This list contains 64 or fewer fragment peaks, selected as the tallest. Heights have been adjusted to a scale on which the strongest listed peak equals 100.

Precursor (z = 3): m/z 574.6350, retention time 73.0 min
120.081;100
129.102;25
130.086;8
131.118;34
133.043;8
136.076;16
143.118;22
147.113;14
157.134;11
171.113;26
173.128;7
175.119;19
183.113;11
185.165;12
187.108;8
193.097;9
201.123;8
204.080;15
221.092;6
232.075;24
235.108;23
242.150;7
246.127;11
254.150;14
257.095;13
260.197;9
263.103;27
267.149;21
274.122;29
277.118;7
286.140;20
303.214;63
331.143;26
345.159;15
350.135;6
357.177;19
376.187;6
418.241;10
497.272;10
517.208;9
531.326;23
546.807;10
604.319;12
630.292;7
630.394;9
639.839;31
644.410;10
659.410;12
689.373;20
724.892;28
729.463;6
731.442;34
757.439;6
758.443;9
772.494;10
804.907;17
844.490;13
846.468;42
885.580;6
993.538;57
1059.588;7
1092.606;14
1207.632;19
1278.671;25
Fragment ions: 175.119 is y1; 303.214 is y2; 418.241 is y3; 531.326 is y4; 644.410 is y5; 731.442 is y6; 846.468 is y7; 993.538 is y8; 497.272 is y8++; 1092.606 is y9; 546.807 is y9++; 1207.632 is y10; 604.319 is y10++; 1278.671 is y11; 639.839 is y11++; 689.373 is y12++; 724.892 is y13++; 804.907 is y14++; 274.122 is b2; 345.159 is b3; 630.292 is b6; 246.127 is a2; 143.118 is int(AV-CO); 171.113 is int(AV); 173.128 is int(SL-CO); 183.113 is int(SL-H2O); 201.123 is int(SL); 204.080 is int(C(cam)A-CO); 232.075 is int(C(cam)A); 235.108 is int(FD-CO); 242.150 is int(AVA); 263.103 is int(FD); 286.140 is int(VAD); 331.143 is int(C(cam)AV); 350.135 is int(FDS); 357.177 is int(AVAD); 120.081 is F immonium; 133.043 is C(cam) immonium
Call: IC(cam)AVADVFDSLLDKR
Reliability: 99%
Could also be: nothing close
Chemical formula: C75H124N20O24S | Error: +0.8 ppm | Explained intensity: 74% | Cleavages seen: 14 of 14 | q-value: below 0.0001 | Precursor neutral mass: 1720.883 Da | Stretches of unproven order: none

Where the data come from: Organisms in this study: Sulfurospirillum multivorans and Sulfurospirillum cavolei NBRC 109482. Experimental condition: material: cells; extract: crude extract, short SDS gel cleanup. Proteolytic enzyme: trypsin. These are HCD spectra acquired on Orbitrap Fusion.